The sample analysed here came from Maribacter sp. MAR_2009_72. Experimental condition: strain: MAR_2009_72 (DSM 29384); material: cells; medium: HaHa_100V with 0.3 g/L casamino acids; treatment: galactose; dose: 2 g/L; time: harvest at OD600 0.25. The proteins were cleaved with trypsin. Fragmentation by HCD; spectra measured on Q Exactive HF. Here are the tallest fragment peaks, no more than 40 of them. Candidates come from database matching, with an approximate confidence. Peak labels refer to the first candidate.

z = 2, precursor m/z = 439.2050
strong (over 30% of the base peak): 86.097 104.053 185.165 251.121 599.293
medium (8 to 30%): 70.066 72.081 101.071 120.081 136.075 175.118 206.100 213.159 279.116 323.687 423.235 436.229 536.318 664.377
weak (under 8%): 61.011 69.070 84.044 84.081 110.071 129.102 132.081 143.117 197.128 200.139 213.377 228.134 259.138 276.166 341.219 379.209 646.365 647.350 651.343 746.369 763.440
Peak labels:
y1 175.12
y3 379.21
y4 436.23
y5 599.29
y6 746.37
b2 279.12
a2 251.12
M immonium 104.05
F immonium 120.08
Y immonium 136.08
Call: MFYGGFR
Posterior probability: 0.99
Precursor mass error: +0.2 ppm; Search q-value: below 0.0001
Likely co-fragmented peptide: IVQLFTR/2 at m/z 438.77, with b2 213.16, y2 276.17, b3 341.22, y3 423.24, y4 536.32, y5 664.38, y6 763.44